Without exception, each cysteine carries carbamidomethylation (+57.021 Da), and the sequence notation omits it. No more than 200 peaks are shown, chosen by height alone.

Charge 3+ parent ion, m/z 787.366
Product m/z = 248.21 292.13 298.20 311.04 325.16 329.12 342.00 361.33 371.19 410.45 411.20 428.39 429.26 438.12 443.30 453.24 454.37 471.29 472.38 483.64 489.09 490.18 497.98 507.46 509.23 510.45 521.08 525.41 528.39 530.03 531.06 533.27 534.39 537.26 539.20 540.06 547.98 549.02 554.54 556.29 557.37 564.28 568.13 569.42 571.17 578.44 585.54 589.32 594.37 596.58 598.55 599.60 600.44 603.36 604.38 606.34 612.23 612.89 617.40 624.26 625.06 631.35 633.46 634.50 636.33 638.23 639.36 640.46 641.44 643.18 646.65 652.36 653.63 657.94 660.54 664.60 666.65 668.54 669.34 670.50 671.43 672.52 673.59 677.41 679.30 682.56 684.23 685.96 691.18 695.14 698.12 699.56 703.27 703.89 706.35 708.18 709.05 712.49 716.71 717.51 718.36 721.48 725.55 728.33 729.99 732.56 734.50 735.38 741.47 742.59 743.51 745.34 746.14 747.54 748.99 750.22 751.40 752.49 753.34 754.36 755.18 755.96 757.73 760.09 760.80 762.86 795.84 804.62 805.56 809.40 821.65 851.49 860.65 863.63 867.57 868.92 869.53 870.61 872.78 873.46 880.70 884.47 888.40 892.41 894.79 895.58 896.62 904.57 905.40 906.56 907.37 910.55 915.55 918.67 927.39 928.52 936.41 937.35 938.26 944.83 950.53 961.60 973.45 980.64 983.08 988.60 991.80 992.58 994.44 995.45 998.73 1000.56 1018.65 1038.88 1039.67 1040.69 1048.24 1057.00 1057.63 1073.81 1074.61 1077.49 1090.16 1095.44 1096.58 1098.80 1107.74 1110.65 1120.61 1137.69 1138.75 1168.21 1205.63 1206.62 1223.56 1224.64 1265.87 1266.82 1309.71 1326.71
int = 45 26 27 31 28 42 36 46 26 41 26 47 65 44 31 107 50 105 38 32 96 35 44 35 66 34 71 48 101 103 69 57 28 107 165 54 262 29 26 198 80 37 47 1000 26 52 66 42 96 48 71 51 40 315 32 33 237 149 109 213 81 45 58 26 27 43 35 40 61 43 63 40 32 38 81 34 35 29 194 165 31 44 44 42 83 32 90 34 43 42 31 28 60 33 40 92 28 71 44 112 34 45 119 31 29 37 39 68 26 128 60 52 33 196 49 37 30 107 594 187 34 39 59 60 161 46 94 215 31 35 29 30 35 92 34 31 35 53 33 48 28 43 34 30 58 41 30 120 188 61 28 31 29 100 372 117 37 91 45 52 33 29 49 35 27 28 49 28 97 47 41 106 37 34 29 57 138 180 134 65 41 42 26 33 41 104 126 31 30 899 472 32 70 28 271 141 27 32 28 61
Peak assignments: 248.21 -> y2; 361.33 -> y3; 509.23 -> b5; 569.42 -> y9^2+; 603.36 -> b12-H2O^2+; 612.23 -> b12^2+; 617.40 -> y5; 624.26 -> b6; 684.23 -> y11^2+; 717.51 -> b14^2+; 753.34 -> b7; 754.36 -> b7 M+1; 804.62 -> y14^2+; 863.63 -> b16-H2O^2+; 927.39 -> y7; 928.52 -> y7 M+1; 937.35 -> b9; 938.26 -> b9 M+1; 994.44 -> b10; 995.45 -> b10 M+1; 1000.56 -> b18^2+; 1040.69 -> y8; 1048.24 -> b19-H2O^2+; 1057.00 -> b19^2+; 1095.44 -> b11; 1107.74 -> b20^2+; 1137.69 -> y9; 1138.75 -> y9 M+1; 1223.56 -> b12; 1224.64 -> b12 M+1
Best hit: GHNEADEPSGTQPLM(ox)YQQITK, confident
Modified residues: oxidation on M15 | Explained intensity: 41% | Backbone bonds with an ion: 13 of 20 | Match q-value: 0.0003

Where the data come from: For digestion, trypsin was used. Expect fragment mass errors of up to 0.5 m/z.